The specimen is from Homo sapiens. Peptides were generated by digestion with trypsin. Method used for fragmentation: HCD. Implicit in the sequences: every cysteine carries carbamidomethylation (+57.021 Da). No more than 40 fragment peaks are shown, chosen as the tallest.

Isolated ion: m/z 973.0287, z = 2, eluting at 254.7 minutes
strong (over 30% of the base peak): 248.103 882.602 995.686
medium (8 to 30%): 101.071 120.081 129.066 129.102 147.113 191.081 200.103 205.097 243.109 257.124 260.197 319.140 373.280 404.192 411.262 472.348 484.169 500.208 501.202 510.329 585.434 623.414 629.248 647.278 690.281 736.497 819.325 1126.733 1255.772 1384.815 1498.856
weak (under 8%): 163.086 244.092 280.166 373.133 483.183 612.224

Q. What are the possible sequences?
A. [+43.0058]-FGAQNEEMLPSILVLLK
Assignment confidence: secure

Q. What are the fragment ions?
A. {"Q immonium": 101.071, "F immonium": 120.081, "internal GA": 129.066, "y1-H2O": 129.102, "y1": 147.113, "a1": 163.086, "b1": 191.081, "internal AQ": 200.103, "internal QN": 243.109, "internal NE": 244.092, "b2": 248.103, "internal GAQ": 257.124, "y2": 260.197, "b3": 319.140, "internal NEE": 373.133, "y3": 373.280, "internal LPSI": 411.262, "y4": 472.348, "internal PSILV": 510.329, "y5": 585.434, "internal PSILVL": 623.414, "b6": 690.281, "b7": 819.325, "y8": 882.602, "y9": 995.686, "y10": 1126.733, "y11": 1255.772, "y12": 1384.815, "y13": 1498.856}

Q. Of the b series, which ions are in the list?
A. b1, b2, b3, b6 and b7.